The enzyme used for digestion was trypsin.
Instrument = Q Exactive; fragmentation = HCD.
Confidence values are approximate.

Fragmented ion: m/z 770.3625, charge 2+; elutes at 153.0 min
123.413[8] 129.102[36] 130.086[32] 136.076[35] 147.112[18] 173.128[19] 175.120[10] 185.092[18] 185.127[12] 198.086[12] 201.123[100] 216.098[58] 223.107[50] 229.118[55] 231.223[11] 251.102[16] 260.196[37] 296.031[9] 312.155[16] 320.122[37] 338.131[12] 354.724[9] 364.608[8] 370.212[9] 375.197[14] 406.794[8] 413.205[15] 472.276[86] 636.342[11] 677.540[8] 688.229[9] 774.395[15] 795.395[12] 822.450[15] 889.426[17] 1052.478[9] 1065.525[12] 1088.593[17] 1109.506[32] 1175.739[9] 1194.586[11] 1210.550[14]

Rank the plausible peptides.
DLTTGYDSSQPDLK
Assignment confidence: near certain, 99%
Other contenders: none

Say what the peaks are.
129.102 [y1-H2O], 130.086 [y1-NH3], 136.076 [imm(Y)], 147.112 [y1], 198.086 [internal SQ-H2O], 201.123 [a2], 216.098 [internal SQ], 229.118 [b2], 260.196 [y2], 312.155 [b3-H2O], 413.205 [b4-H2O], 472.276 [y4], 774.395 [y7], 889.426 [y8], 1052.478 [y9], 1109.506 [y10], 1210.550 [y11]

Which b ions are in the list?
b2.

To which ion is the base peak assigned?
The peak at m/z 201.123 is a2: the first 2 residues (DL), charge 1+, minus CO.

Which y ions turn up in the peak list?
y1, y2, y4, y7, y8, y9, y10 and y11.

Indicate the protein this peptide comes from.
Phosphoglucomutase-2 (TRIADDRAFT_26086, B3RXI5, Trichoplax adhaerens), residues 516 to 529.